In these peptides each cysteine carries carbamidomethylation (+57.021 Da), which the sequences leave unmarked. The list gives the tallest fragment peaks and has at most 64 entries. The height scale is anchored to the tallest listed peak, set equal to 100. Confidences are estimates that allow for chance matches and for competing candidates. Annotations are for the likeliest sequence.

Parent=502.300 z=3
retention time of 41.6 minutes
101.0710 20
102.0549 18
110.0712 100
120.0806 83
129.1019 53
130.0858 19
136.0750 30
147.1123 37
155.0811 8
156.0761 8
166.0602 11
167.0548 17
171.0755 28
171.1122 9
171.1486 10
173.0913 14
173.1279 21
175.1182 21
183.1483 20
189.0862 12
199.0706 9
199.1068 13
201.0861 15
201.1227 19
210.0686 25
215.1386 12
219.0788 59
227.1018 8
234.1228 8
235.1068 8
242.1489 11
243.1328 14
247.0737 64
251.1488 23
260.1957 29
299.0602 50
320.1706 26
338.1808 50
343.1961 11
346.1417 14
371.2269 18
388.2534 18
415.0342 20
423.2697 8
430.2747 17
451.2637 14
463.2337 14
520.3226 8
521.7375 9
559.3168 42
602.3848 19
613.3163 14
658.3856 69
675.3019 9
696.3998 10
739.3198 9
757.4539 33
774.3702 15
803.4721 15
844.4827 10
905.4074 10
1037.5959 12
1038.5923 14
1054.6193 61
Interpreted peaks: y(1) = 147.11 | y(2) = 260.20 | y(3) = 388.25 | y(5) = 602.38 | y(7) = 844.48 | y(9) = 1054.62 | y(12)^2 = 696.40 | b(2) = 201.12 | b(4) = 451.26 | b(10)^2 = 559.32 | y(1)-H2O = 129.10 | y(1)-NH3 = 130.09 | y(3)-NH3 = 371.23 | y(9)-NH3 = 1037.60 | a(2) = 173.13 | a(4) = 423.27 | int. SLH-H2O = 320.17 | int. SLH = 338.18 | int. QTI = 343.20 | imm(Q) = 101.07 | imm(H) = 110.07 | y(9)-NH3 isotope = 1038.59
Candidates: {"ISLHPINQTIQLK": "98%"}
Mods: none | Formula: C68H117N19O19 | Calculated monoisotopic mass: 1503.8773 Da | Share of listed intensity explained: 41% | Cleavages seen: 8 of 12 | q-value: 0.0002 | Neutral mass: 1503.878 Da

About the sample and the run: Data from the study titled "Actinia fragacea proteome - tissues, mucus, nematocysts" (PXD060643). The sample material stems from Actinia fragacea. Recorded for this sample: extract: SDT buffer protein extract, trypsin digest. The proteins had been digested by trypsin. The data come from Q Exactive HF.